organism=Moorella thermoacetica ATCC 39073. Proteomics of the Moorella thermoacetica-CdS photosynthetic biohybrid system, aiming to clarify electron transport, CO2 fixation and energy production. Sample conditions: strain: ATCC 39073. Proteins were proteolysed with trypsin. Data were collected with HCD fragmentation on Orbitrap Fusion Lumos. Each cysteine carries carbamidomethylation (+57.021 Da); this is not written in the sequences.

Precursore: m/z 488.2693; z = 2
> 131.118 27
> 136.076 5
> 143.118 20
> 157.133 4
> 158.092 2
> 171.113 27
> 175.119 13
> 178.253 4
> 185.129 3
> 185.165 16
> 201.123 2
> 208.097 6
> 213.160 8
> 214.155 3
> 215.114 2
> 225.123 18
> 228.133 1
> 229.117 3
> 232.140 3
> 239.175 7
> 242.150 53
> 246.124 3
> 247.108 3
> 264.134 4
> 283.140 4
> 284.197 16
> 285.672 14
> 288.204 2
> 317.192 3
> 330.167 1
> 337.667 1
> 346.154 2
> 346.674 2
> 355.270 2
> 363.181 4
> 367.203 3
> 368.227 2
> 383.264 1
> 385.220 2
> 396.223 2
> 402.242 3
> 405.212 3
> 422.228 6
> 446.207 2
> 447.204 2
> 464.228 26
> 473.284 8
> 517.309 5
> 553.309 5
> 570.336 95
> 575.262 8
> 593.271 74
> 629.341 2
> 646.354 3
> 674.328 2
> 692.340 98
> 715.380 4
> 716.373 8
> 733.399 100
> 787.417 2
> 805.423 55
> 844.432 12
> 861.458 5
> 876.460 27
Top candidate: VAIVETMGR (prob. 99%)
Modifications: none
Chemical formula: C41H74N12O13S
Theoretical neutral mass: 974.5219 Da
Mass error: +2.2 ppm
Intensity explained: 50%
Cleavages seen: 8 of 8
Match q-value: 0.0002
Residues whose order the peaks leave open: none
Assigned peaks: y1 at 175.12, y2 at 232.14, y3 at 363.18, y4 at 464.23, y5 at 593.27, y6 at 692.34, y6^2 at 346.67, y7 at 805.42, y8 at 876.46, b2 at 171.11, b3 at 284.20, b4 at 383.26, y1-NH3 at 158.09, y2-NH3 at 215.11, y3-NH3 at 346.15, y4-NH3 at 447.20, y5-H2O at 575.26, y6-H2O at 674.33, y6-H2O^2 at 337.67, y7-H2O at 787.42, a2 at 143.12, a4 at 355.27, int. AI-CO at 157.13, int. AI at 185.13, int. IV-CO at 185.17, int. VE-CO at 201.12, int. IV at 213.16, int. VE at 229.12, int. VET at 330.17
Apparently also in the isolation window: LQYPANIR (2+, m/z 487.78): b2 at 242.15, y2 at 288.20, b3 at 405.21, y4 at 473.28, y5 at 570.34, y6 at 733.40, y7 at 861.46